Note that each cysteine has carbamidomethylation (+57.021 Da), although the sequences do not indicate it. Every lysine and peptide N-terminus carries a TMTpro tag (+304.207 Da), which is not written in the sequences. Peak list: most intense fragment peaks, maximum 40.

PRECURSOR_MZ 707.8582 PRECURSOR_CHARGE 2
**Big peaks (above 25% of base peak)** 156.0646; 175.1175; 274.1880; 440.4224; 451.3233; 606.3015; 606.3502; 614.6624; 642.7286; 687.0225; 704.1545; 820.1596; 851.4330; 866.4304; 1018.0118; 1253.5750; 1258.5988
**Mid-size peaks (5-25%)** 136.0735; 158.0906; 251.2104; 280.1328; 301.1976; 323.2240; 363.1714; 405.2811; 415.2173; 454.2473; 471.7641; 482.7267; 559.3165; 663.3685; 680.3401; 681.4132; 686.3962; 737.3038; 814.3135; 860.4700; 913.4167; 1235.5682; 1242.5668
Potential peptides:
- EDGYSGVEVR: 99%
Chemical formula: C54[13C]7H96N14[15N]2O22
Monoisotopic mass: 1413.7061 Da
Error: -3.0 ppm
Backbone bonds with an ion: 6 of 9
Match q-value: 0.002
From protein: Small ribosomal subunit protein uS3 (RPS3, P23396)
Species: Homo sapiens
Precursor neutral mass: 1413.702 Da
Specificity: one end was not made by the enzyme
Fragment assignments:
m/z 866.43: y8
m/z 274.19: y2
m/z 175.12: y1
m/z 606.30: b3
m/z 158.09: y1-NH3
m/z 559.32: y5
m/z 913.42: b6
m/z 136.07: immonium Y

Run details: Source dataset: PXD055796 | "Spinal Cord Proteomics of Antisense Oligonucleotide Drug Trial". Sample source (organism): Homo sapiens. Sample details: run type: fraction series; material: spinal cord tissue; extract: high-pH reversed-phase peptide fraction; fraction: 24. Cleavage enzyme: trypsin. Spectra were recorded on Orbitrap Astral using HCD fragmentation.